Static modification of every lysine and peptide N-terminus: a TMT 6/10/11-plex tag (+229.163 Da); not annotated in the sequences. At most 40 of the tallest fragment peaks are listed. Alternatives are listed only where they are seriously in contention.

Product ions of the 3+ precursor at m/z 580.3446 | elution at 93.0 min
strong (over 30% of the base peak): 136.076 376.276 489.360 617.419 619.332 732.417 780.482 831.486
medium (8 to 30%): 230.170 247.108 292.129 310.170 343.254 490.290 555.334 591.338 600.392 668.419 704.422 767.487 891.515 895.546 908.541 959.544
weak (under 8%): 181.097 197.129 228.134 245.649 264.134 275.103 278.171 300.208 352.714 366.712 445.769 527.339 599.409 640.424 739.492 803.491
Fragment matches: y1 +K (376.276), y2 +L (489.360), y3 +Q (617.419), y4 +Y (780.482), y5 +Q (908.541), b1 +L (343.254), b2 +M[Oxidation] (490.290), b3 +E (619.332), b4 +L (732.417), b5 +V (831.486), b6 +Q (959.544), y3-H2O (599.409), y3-NH3 (600.392), y5-NH3 (891.515), b3-CH4SO (555.334), b4-CH4SO (668.419), b5-CH4SO (767.487), b6-CH4SO (895.546), a3 (591.338), a4 (704.422), a5 (803.491), int. VQ (228.134), int. QY-CO (264.134), int. QY (292.129), Y immonium (136.076), cleaved tag (230.170)
First choice: LM[Oxidation]ELVQYQLK - 99%
Molecular formula: C74[13C]8H137N15[15N]2O21S
Calculated monoisotopic mass: 1738.0105 Da
Precursor mass error: +0.9 ppm
Bond coverage: 9 of 9
Taxon: Drosophila melanogaster
Residues the ladder does not order: none

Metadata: The analysed material came from Drosophila melanogaster. Conditions of this sample: run type: fraction series; strain: w1118; material: thorax (skeletal muscle), male; mixed conditions: age 1 week and 8 weeks; fraction: 14. Proteins were proteolysed with trypsin. The mass spectrometer used was Orbitrap Fusion, with HCD as the fragmentation method.